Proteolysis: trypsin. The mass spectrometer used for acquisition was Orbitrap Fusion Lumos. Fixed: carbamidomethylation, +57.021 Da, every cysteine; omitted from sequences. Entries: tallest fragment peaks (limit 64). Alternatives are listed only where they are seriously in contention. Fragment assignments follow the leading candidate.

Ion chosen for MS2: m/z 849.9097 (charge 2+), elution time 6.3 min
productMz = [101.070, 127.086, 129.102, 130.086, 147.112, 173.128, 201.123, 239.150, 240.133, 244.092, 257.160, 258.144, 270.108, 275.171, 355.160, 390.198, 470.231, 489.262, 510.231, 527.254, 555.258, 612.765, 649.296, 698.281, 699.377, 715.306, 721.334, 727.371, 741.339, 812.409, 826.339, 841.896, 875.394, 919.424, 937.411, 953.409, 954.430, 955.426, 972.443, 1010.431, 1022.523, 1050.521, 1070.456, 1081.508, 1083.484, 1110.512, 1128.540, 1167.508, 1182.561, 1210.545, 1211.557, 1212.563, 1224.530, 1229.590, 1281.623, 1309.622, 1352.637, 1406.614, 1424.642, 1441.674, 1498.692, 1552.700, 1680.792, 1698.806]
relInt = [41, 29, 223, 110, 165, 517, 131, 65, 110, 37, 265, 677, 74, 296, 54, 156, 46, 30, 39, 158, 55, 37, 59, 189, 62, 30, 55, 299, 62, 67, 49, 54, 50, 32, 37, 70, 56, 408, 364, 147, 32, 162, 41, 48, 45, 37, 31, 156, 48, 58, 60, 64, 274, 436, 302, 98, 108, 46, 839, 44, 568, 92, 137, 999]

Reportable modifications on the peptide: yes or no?
No, none to report.

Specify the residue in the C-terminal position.
K, that is, lysine.

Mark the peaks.
parent (1698.806) | b13 (1424.642) | b3 (258.144) | y13 (1498.692) | a2 (173.128) | y10 (1229.590) | y8-NH3 (955.426) | y8 (972.443) | a12 (1281.623) | b7 (727.371) | y2 (275.171) | y2-H2O (257.160) | y1-H2O (129.102) | PPECVD internal (698.281) | y1 (147.112) | b10 (1050.521) | y3 (390.198) | b2 (201.123) | b3-H2O (240.133) | y1-NH3 (130.086) | b12 (1309.622) | b14 (1552.700) | GPD internal (270.108) | y10-NH3 (1212.563) | a7 (699.377) | y13-NH3 2+ (741.339) | b11 M+1 (1211.557) | y5 (649.296) | b11 (1210.545) | y8-H2O (954.430) | y12 2+ (721.334) | y7 (875.394) | a11 (1182.561) | PDTR internal (470.231) | y12 (1441.674) | imm(Q) (101.070) | DQ internal (244.092) | a10 (1022.523) | y9 (1128.540) | y4 (489.262)

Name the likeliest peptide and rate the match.
SLGPDTRPPECVDQK (0.99)

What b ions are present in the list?
b2, b3, b7, b10, b11, b12, b13 and b14.